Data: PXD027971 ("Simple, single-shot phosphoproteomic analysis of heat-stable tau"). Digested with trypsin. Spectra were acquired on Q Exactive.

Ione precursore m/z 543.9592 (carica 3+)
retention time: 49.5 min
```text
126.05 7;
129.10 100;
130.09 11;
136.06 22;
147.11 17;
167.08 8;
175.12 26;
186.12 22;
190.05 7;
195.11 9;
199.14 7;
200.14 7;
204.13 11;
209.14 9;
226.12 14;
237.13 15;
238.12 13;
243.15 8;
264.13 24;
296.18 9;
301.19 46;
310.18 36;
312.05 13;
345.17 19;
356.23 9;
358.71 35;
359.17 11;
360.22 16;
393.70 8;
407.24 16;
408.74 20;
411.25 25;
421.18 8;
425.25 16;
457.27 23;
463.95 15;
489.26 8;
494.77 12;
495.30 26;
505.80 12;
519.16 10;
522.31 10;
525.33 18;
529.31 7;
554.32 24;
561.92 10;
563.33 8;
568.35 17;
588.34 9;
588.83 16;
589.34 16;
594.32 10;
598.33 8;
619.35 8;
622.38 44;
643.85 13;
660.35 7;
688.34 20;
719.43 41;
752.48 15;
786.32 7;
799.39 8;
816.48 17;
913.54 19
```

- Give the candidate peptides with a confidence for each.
  LGGKS(+79.97)PPPPPPPPRR, 0.99

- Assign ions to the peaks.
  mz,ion
175.12,y1
186.12,internal GK
195.11,internal PP
200.14,a3
243.15,internal GGK
310.18,b7-H3PO4++
356.23,b4
358.71,b8-H3PO4++
359.17,b7++
360.22,y6++
407.24,b9-H3PO4++
408.74,y7++
425.25,b5-H3PO4
457.27,y8++
505.80,y9++
522.31,b6-H3PO4
525.33,y4
554.32,y10++
588.83,y11-H3PO4++
589.34,y11-H3PO4++ isotope
619.35,b7-H3PO4
622.38,y5
719.43,y6
816.48,y7
913.54,y8

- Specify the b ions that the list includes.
  b4 and b7.

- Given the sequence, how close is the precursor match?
  Calc. m/z 543.9590, error +0.3 ppm.

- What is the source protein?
  KIAA1217 (KIAA1217, F7HMM9, Macaca mulatta), residues 1066 to 1080; number of other genes with the same peptide: 3.

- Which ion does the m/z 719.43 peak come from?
  m/z 719.43 represents y6, namely the last 6 residues (PPPPRR), charge 1+.